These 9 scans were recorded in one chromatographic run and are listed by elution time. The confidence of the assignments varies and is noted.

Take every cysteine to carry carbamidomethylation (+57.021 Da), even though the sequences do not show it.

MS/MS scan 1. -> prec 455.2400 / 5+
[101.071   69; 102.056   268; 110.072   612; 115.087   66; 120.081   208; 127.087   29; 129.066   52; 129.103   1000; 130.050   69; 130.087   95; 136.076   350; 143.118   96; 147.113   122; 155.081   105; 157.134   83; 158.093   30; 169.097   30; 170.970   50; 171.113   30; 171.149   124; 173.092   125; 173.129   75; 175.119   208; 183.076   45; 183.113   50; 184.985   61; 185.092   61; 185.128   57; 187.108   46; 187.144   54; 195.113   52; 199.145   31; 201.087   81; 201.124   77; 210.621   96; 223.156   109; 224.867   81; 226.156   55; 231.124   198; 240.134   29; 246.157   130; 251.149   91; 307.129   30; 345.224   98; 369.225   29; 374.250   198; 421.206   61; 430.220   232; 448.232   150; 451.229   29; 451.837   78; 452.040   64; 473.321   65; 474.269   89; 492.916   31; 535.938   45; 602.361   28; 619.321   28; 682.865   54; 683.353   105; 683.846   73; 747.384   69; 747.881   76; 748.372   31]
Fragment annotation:
129.103	y1-H2O
110.072	imm(H)
136.076	imm(Y)
102.056	a1
374.250	y3
448.232	b4-H2O
173.092	a2
147.113	y1
130.087	y1-NH3
201.087	b2
451.837	parent-NH3^5+
747.881	y12^2+ 13C
747.384	y12^2+
473.321	y4
452.040	parent-NH3^5+ 13C
421.206	int. KYE
682.865	y11^2+
183.076	b2-H2O
451.229	int. HIAE
602.361	y5
Likeliest peptide: EAKHIAEEADRKYEEVARK
Confidence in the match: probable, 90%
Formula: C97H158N30O33; Order not fixed by the main ion series: E1-A2, K3-E7, A9-E14, A17-R18

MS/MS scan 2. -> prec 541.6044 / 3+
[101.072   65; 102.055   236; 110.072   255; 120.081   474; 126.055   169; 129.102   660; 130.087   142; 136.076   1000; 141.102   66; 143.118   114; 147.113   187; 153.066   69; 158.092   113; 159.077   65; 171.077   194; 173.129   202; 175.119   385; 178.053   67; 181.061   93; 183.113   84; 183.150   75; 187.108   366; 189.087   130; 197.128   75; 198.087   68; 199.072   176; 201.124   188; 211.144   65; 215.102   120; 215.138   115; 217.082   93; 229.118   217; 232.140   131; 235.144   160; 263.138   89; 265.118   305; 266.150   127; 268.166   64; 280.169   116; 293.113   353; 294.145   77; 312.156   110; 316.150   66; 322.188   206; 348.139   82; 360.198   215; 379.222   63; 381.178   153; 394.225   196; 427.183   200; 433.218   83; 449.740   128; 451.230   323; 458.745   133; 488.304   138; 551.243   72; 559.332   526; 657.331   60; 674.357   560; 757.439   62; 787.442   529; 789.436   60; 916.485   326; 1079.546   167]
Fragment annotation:
136.076	imm(Y)
674.357	y6
787.442	y7
559.332	y5
175.119	y1
187.108	int. DV-CO
293.113	int. YE
916.485	y8
265.118	int. YE-CO
102.055	a1
229.118	int. LD
360.198	y3
173.129	int. SL-CO
427.183	b4-H2O
394.225	y7^2+
201.124	int. SL
199.072	b2-H2O
1079.546	y9
235.144	int. VY-CO
458.745	y8^2+
232.140	y2
189.087	a2
449.740	y8-H2O^2+
215.102	int. DV
280.169	y5^2+
158.092	y1-NH3
312.156	b3-H2O
217.082	b2
263.138	int. VY
183.113	int. SL-H2O
316.150	int. SLD
101.072	imm(Q)
657.331	y6-NH3
Likeliest peptide: ESLDVYELDAKQGR
Confidence in the match: secure, 99%
Formula: C69H111N19O26; Order not fixed by the main ion series: E1-S2, L3-V5, A10-K11

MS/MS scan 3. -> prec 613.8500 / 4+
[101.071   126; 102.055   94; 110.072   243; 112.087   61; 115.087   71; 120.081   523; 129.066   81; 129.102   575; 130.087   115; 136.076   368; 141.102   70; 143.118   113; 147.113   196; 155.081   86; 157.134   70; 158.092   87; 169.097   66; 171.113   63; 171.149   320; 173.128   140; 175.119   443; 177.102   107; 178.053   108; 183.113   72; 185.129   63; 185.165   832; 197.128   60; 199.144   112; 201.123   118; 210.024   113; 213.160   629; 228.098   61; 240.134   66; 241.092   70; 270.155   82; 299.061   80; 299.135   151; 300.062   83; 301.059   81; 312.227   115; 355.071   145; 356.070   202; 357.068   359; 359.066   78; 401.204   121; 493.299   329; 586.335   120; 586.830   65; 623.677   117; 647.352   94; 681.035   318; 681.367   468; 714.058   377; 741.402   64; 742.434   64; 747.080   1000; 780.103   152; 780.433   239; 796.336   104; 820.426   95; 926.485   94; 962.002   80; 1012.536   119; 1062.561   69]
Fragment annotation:
747.080	y20^3+
185.165	a2
213.160	b2
681.367	y18^3+ 13C
175.119	y1
714.058	y19^3+
493.299	y8^2+
171.149	int. VV-CO
681.035	y18^3+
780.433	y21^3+ 13C
780.103	y21^3+
173.128	int. VT-CO
101.071	imm(Q)
586.335	y10^2+
1012.536	y18-NH3^2+
201.123	int. VT
623.677	y16^3+
312.227	b3
199.144	int. VV
647.352	y17^3+
102.055	imm(E)
926.485	y16-NH3^2+
158.092	y1-NH3
129.066	int. AG
183.113	int. VT-H2O
112.087	imm(R-NH3)
Likeliest peptide: IVVVTAGVRQQEGESRLNLVQR via the M+1 peak
Confidence in the match: probable, 90%
Formula: C104H183N35O33; Order not fixed by the main ion series: G7-E12, G13-E14, S15-Q21

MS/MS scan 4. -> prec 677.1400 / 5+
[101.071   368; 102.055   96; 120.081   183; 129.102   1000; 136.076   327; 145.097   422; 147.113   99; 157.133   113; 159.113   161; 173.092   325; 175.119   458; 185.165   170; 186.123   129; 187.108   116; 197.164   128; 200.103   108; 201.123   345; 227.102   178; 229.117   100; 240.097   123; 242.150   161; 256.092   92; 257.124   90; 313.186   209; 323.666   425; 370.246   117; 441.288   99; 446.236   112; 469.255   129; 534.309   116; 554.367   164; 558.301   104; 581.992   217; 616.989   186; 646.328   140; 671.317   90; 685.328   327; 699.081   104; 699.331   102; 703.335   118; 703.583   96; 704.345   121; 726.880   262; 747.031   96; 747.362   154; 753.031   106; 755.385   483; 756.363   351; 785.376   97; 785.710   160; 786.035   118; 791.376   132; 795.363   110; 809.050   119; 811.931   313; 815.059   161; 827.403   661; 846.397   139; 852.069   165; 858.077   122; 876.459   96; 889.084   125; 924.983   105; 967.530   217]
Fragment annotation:
175.119	y1
323.666	y5^2+
101.071	imm(Q)
554.367	b5
815.059	y21^3+
646.328	y5
791.376	y20^3+
370.246	b3
753.031	y19^3+
441.288	b4
785.376	b14^2+
102.055	imm(E)
Likeliest peptide: KIQALQQ(+0.98)QADEAEDRAQGLQRELDGERER
Confidence in the match: outside chance, 25%
Other contenders: KIQALQQQ(+0.98)ADEAEDRAQGLQRELDGERER [outside chance, 25%]; KIQALQ(+0.98)QQADEAEDRAQGLQRELDGERER [outside chance, 20%]; KIQALQQQADEAEDRAQGLQ(+0.98)RELDGERER [outside chance, 10%]
Positional isomers that this scan does not fully resolve.

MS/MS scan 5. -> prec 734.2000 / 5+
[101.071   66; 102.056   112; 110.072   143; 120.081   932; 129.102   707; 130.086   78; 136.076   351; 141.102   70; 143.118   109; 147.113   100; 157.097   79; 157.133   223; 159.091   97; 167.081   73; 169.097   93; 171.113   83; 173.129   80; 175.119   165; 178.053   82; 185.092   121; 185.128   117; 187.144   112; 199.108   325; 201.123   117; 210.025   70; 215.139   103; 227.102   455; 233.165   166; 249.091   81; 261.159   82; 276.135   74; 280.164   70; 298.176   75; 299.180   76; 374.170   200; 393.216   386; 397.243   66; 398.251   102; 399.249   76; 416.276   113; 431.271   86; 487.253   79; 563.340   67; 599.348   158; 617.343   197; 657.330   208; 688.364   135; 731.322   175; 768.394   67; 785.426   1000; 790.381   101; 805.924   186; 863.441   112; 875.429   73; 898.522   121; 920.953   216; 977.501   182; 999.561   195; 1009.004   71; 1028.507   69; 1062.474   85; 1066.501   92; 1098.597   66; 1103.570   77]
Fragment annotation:
785.426	y7
120.081	imm(F)
129.102	y1-H2O
227.102	b2
393.216	y7^2+
199.108	a2
374.170	b3
617.343	y5
999.561	y9
731.322	b6
233.165	int. FL-CO
688.364	y6
185.092	int. PS
898.522	y8
201.123	int. VT
102.056	imm(E)
187.144	int. LT-CO
143.118	int. VA-CO
215.139	int. LT
147.113	y1
169.097	int. PA
431.271	y3
171.113	int. VA
261.159	int. FL
173.129	int. VT-CO
487.253	b4
157.097	int. PS-CO
130.086	y1-NH3
167.081	int. PS-H2O
141.102	int. PA-CO
768.394	y7-NH3
101.071	imm(Q)
397.243	int. PSVL
Likeliest peptide: PEFLEDPSVLTKDKLKSELVANNVTLPAGEQRK via the M+1 peak
Confidence in the match: favoured, 65%
Other contenders: PEFLEDPSVLTKDKLKSELVAN(+0.98)NVTLPAGEQRK [outside chance, 15%]; PEFLEDPSVLTKDKLKSELVANN(+0.98)VTLPAGEQRK [outside chance, 10%]

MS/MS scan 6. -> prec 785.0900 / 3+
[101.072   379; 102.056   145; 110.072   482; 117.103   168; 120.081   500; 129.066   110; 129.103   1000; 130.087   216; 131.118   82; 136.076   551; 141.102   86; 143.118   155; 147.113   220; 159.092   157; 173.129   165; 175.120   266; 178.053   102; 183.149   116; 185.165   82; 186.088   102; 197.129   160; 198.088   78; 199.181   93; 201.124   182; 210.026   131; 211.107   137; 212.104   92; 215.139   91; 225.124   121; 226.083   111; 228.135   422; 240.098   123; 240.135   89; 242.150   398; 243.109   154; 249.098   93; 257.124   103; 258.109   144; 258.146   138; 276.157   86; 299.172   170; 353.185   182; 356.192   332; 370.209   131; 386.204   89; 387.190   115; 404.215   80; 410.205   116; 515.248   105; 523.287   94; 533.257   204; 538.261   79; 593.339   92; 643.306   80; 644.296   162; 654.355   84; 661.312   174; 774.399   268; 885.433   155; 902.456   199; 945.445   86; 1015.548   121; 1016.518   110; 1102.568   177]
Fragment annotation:
129.103	y1-H2O
228.135	b2
101.072	imm(Q)
356.192	b3
774.399	y6
147.113	y1
130.087	y1-NH3
533.257	y4
902.456	y7
1102.568	y9
661.312	y5
299.172	int. LQG
644.296	y5-NH3
885.433	y7-NH3
102.056	imm(E)
258.146	y2-H2O
211.107	b2-NH3
370.209	int. QQL
1015.548	y8
387.190	y3-NH3
515.248	y4-H2O
386.204	y3-H2O
276.157	y2
654.355	b6
643.306	y5-H2O
404.215	y3
Likeliest peptide: VQQLQGLLQNQSLQLQEQEK via the M+1 peak
Confidence in the match: probable, 90%
Formula: C100H170N30O35; Order not fixed by the main ion series: V1-Q2, L4-G6, L7-Q11

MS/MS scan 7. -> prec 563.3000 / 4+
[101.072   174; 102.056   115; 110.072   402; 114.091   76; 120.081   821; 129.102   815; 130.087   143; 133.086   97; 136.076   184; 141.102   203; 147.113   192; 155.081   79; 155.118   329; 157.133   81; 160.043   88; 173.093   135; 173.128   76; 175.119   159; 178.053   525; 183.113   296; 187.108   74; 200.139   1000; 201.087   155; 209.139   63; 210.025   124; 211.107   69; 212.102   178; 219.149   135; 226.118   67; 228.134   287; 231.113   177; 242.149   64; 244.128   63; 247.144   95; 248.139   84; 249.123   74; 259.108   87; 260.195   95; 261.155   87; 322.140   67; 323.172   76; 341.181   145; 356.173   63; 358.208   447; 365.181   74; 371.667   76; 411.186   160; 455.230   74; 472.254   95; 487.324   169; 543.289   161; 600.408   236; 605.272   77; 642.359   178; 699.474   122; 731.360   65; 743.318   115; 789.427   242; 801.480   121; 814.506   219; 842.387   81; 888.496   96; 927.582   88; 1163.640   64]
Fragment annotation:
200.139	a2
120.081	imm(F)
129.102	y1-H2O
358.208	y3
110.072	imm(H)
228.134	b2
789.427	y7
147.113	y1
212.102	int. NP
642.359	y6
101.072	imm(Q)
543.289	y5
201.087	int. EA
341.181	y3-NH3
130.087	y1-NH3
173.093	int. EA-CO
219.149	int. VF-CO
102.056	imm(E)
888.496	y8
472.254	y4
247.144	int. VF
261.155	y2
455.230	y4-NH3
211.107	b2-NH3
1163.640	y10
242.149	int. IQ
244.128	y2-NH3
356.173	int. AFH
Likeliest peptide: NIQFEAFHVFKVFVANPNK via the M+1 peak
Confidence in the match: uncertain, 55%
Other contenders: NIQ(+0.98)FEAFHVFKVFVANPNK [outside chance, 35%]
The 1 Da shift has two readings: isotope or deamidation.

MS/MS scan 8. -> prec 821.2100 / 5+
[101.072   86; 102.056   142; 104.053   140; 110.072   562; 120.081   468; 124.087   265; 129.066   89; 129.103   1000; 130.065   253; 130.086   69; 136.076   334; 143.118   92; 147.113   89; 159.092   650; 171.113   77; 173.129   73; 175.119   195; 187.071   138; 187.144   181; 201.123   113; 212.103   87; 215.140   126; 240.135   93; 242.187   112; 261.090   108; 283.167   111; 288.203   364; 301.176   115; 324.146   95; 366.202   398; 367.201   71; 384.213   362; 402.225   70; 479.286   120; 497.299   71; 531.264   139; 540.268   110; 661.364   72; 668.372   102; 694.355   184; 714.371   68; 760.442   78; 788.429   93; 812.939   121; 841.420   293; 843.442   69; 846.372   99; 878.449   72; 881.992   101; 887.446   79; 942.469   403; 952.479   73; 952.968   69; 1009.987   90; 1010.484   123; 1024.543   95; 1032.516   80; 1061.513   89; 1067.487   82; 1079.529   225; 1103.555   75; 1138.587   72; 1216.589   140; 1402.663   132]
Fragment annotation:
159.092	imm(W)
110.072	imm(H)
120.081	imm(F)
942.469	y7
288.203	y2
136.076	imm(Y)
841.420	y6
1079.529	y8
175.119	y1
694.355	y5
187.144	int. LT-CO
102.056	imm(E)
104.053	imm(M)
1216.589	y9
531.264	y8-H2O^2+
1402.663	y10
215.140	int. LT
1010.484	y15^2+ 13C
242.187	int. LK
540.268	y8^2+
261.090	int. ME
324.146	int. WH
143.118	a2
1009.987	y15^2+
1061.513	y8-H2O
1067.487	y16^2+
171.113	b2
952.479	y14^2+
Likeliest peptide: GILTLKYPMEHGIITNWDDMEKIWHHTFYNELR via the M+1 peak
Confidence in the match: probable, 90%
Formula: C189H278N48O51S2; Order not fixed by the main ion series: G1-I2, L3-W17, M20-I23, Y29-E31

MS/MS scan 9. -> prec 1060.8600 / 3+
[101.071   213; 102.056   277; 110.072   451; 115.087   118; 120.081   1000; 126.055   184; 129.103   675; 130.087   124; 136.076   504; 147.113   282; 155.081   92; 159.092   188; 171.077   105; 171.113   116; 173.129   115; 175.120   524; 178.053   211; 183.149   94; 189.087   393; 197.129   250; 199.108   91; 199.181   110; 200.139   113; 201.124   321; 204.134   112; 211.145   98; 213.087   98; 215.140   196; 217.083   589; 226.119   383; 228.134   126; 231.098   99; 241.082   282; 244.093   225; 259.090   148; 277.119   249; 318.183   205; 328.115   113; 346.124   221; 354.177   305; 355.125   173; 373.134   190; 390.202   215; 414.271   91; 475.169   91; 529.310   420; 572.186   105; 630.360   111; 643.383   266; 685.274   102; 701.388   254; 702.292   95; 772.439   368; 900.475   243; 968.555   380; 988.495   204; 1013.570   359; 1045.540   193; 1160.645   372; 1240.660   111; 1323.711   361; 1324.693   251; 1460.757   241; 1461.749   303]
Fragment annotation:
120.081	imm(F)
217.083	b2
175.120	y1
136.076	imm(Y)
110.072	imm(H)
529.310	y4
189.087	a2
1160.645	y10
772.439	y7
1323.711	y11
1013.570	y9
1461.749	y12 13C
102.056	imm(E)
701.388	y6
197.129	int. IT-H2O
277.119	int. FE
900.475	y8
1460.757	y12
244.093	int. EN
346.124	b3
390.202	int. LFE
101.071	imm(Q)
988.495	y17^2+
215.140	int. IT
373.134	int. EEN
355.125	int. EEN-H2O
228.134	int. NL
171.113	int. TP-CO
328.115	b3-H2O
200.139	int. NL-CO
630.360	y5
572.186	b5-NH3
685.274	b6-NH3
702.292	b6
199.108	int. TP
475.169	b4
Likeliest peptide: SEEENLFEIITADEVHYFLQAATPKER via the M+1 peak
Confidence in the match: probable, 90%
Formula: C142H215N35O48; Order not fixed by the main ion series: S1-E2, N5-L6, F7-I10, T11-V15, P24-E26

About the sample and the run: The sample derives from Homo sapiens. Sample details: material: peripheral blood mononuclear cells; treatment: inflammatory stimulation; extract: cytoplasmic protein fraction; method: Q Exactive, shotgun LC-MS/MS. The proteins were cleaved with trypsin. The method of fragmentation was HCD.